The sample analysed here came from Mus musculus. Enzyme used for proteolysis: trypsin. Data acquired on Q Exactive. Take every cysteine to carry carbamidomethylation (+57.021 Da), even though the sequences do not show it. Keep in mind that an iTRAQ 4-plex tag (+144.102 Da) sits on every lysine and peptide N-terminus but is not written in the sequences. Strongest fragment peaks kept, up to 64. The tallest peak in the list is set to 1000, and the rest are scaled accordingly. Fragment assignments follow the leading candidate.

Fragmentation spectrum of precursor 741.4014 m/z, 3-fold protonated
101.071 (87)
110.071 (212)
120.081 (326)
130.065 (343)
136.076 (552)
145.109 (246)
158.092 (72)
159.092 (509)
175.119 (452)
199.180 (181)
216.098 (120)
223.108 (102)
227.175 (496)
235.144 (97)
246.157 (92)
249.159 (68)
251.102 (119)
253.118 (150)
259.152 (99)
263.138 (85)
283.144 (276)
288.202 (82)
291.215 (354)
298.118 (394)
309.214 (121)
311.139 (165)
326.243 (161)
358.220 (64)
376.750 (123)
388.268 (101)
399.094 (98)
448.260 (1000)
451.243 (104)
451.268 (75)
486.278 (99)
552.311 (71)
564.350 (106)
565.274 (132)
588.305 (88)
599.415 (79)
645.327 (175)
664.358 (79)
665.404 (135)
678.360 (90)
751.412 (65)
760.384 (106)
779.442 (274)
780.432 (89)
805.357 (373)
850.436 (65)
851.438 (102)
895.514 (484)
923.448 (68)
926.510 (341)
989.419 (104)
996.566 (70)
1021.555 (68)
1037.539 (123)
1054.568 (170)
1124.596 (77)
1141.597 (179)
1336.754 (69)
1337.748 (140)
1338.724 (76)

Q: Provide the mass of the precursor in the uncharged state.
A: 2221.182 Da, where the mass equals 3 times (m/z − 1.00728).

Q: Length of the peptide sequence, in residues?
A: Length: 15 residues.

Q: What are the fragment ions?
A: y1 +R (175.119); y2 +L (288.202); y3 +Y (451.268); y4 +L (564.350); y5 +T (665.404); y6 +N (779.442); y7 +F (926.510); y8 +Q (1054.568); y9 +S (1141.597); b3^2+ +KLS (309.214); b5 +YD (895.514); b5^2+ (448.260); y1-NH3 (158.092); y8-NH3 (1037.539); b3-H2O (599.415); internal SQ (216.098); internal SY-CO (223.108); internal SY (251.102); imm(Q) (101.071); imm(F) (120.081); imm(Y) (136.076); imm(W) (159.092); cleaved tag (145.109)

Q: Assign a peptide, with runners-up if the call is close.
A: KLSYDWSQFNTLYLR
Match confidence: very high, 99%
Other contenders: none found

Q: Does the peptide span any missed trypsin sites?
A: Missed after K1; count 1.

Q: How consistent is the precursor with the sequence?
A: The m/z should be 741.3998 in theory, so the error is +2.2 ppm.

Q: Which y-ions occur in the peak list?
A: y1, y2, y3, y4, y5, y6, y7, y8 and y9.